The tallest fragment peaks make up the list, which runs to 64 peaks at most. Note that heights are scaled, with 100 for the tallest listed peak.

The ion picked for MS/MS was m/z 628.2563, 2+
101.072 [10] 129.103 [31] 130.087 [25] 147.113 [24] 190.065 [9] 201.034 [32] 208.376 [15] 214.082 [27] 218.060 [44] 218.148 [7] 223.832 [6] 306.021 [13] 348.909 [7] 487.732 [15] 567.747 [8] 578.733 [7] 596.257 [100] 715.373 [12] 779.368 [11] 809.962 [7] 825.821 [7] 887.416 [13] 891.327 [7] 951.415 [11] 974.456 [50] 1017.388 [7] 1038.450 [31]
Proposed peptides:
1. GC(cam)SGDEREM(ox)AK, probability 0.99
Calculated monoisotopic mass: 1254.4969 Da
Error: +0.9 ppm
Share of listed intensity explained: 70%
Neutral mass: 1254.498 Da
Peak annotations: 147.113 -> y1, 218.148 -> y2, 779.368 -> y6, 951.415 -> y8, 1038.450 -> y9, 218.060 -> b2, 891.327 -> b8, 129.103 -> y1-H2O, 130.087 -> y1-NH3, 715.373 -> y6-CH4SO, 887.416 -> y8-CH4SO, 974.456 -> y9-CH4SO, 190.065 -> a2, 596.257 -> prec-CH4SO++

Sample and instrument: This sample is of Homo sapiens origin. Peptides were generated by digestion with trypsin. Recorded on Q Exactive HF.